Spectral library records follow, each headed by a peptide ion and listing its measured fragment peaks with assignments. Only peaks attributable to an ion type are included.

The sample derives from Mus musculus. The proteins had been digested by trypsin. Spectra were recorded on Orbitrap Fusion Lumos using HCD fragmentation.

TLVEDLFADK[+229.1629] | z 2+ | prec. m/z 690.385
120.081 [30] [Imm-F]
187.144 [50] [a2]
197.129 [5] [b2-18]
201.123 [8] [int. VE-28]
215.139 [41] [b2]
229.118 [8] [int. VE]
230.170 [39] [tag ion]
245.077 [7] [int. ED]
314.208 [8] [b3]
344.145 [13] [int. VED]
358.161 [5] [int. EDL]
376.276 [100] [y1]
491.303 [28] [y2]
562.340 [48] [y3]
709.408 [62] [y4]
822.492 [17] [y5]
937.519 [13] [y6]
1048.552 [6] [y7-18]
1066.562 [20] [y7]
1165.628 [7] [y8]
Certainty: 99%